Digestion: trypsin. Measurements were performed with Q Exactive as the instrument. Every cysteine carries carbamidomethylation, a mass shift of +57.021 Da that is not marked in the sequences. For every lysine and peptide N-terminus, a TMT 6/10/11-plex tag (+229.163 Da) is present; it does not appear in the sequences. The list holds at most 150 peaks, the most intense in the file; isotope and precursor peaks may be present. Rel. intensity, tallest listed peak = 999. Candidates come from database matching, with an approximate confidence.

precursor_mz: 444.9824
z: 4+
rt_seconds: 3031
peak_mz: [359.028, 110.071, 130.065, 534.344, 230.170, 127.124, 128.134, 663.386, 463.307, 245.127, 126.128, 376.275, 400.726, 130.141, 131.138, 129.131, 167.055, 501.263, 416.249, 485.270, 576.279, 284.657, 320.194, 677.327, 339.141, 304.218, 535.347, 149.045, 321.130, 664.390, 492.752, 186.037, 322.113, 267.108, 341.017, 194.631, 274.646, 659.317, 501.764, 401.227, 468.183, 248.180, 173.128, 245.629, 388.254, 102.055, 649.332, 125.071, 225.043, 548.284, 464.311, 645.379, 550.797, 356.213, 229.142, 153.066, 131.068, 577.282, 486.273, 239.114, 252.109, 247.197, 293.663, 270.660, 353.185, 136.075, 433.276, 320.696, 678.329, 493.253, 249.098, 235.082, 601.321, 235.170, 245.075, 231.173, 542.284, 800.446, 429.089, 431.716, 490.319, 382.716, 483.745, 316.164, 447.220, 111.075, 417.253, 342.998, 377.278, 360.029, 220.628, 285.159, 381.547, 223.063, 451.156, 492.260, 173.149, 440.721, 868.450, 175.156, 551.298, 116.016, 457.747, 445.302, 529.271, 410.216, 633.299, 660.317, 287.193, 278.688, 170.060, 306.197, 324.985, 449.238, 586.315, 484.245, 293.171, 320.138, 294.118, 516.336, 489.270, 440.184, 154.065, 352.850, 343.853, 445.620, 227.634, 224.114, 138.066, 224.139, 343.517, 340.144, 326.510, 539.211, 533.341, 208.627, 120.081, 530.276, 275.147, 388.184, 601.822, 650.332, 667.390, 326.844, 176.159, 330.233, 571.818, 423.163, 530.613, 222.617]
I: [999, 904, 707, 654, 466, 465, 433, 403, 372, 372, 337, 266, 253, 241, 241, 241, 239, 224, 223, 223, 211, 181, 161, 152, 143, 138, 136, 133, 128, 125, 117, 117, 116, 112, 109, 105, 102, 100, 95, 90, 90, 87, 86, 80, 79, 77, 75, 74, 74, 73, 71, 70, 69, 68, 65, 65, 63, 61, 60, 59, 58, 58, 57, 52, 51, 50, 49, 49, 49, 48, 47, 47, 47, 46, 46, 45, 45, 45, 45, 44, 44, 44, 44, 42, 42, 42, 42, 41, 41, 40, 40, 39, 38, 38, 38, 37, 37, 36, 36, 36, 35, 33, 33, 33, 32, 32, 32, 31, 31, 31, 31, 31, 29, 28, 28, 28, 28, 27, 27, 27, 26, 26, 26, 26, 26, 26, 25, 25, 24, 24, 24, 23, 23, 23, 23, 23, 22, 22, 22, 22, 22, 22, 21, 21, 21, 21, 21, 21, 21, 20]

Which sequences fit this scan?
WCTVSNHEASK - 0.99

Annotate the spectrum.
102.055 (imm E); 110.071 (imm H); 111.075 (imm H isotope); 126.128 (reporter ion); 127.124 (reporter ion); 128.134 (reporter ion); 129.131 (reporter ion); 130.141 (reporter ion); 131.138 (reporter ion); 224.114 (int. NH-28); 230.170 (tag ion); 231.173 (tag ion isotope); 239.114 (int. HE-28); 249.098 (int. HE-18); 252.109 (int. NH); 267.108 (int. HE); 321.130 (int. SNH-18); 339.141 (int. SNH); 340.144 (int. SNH isotope); 376.275 (y1); 377.278 (y1 isotope); 388.254 (a1); 400.726 (y5^2+); 401.227 (y5^2+ isotope); 416.249 (b1); 417.253 (b1 isotope); 440.721 (prec-17^4+); 449.238 (y6-17^2+); 457.747 (y6^2+); 463.307 (y2); 464.311 (y2 isotope); 468.183 (int. SNHE); 492.260 (y7-18^2+); 492.752 (y7-17^2+); 493.253 (y7-17^2+ isotope); 501.263 (y7^2+); 501.764 (y7^2+ isotope); 516.336 (y3-18); 534.344 (y3); 535.347 (y3 isotope); 542.284 (y8-17^2+); 548.284 (a2); 550.797 (y8^2+); 551.298 (y8^2+ isotope); 576.279 (b2); 577.282 (b2 isotope); 601.321 (y9^2+); 601.822 (y9^2+ isotope); 645.379 (y4-18); 649.332 (a3); 650.332 (a3 isotope); 659.317 (b3-18); 660.317 (b3-18 isotope); 663.386 (y4); 664.390 (y4 isotope); 677.327 (b3); 678.329 (b3 isotope); 800.446 (y5)

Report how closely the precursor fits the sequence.
Calc. m/z 444.9830, error -1.4 ppm.